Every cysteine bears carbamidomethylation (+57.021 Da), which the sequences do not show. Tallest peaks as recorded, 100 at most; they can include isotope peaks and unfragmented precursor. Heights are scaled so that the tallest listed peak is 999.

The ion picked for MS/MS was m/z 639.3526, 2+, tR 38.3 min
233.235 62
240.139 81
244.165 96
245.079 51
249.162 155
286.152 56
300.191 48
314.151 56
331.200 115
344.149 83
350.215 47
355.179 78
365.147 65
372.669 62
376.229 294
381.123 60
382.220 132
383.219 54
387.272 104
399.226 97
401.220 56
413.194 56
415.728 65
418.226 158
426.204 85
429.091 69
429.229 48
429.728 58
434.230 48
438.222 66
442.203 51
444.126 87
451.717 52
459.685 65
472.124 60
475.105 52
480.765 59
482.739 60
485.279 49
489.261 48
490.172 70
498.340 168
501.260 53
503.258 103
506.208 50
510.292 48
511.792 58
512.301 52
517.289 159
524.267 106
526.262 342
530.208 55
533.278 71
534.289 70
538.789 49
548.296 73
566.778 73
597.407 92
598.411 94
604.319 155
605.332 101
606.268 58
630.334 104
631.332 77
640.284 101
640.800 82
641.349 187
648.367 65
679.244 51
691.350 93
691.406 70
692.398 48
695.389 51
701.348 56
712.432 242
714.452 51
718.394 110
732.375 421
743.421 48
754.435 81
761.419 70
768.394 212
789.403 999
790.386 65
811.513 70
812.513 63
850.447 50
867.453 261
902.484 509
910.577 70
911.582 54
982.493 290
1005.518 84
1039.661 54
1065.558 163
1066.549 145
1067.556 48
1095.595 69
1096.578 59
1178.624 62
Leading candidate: VLYLGQSVGWR
Confidence in the match: 99%
Modifications: none | Molecular formula: C60H92N16O15 | Calculated monoisotopic mass: 1276.6928 Da | Share of listed intensity explained: 31% | Backbone bonds with an ion: 8 of 10 | Source protein: Glycosyl hydrolase (CCNA_02102, A0A0H3C8Z0) | Position in protein: 30-40 | Taxon: Caulobacter vibrioides | Measured neutral mass: 1276.691 Da
Assignments: [(789.40, "y7"), (902.48, "y8"), (732.38, "y6"), (376.23, "b3"), (1065.56, "y9"), (517.29, "y4"), (418.23, "y3"), (604.32, "y5"), (524.27, "y9-H2O++"), (533.28, "y9++"), (761.42, "b7"), (1178.62, "y10"), (743.42, "b7-H2O")]

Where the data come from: The biological source of the sample is Caulobacter vibrioides NA1000. The sample: strain: NA1000; material: whole cells. Protease used: trypsin. Tandem mass spectra were obtained on timsTOF Pro.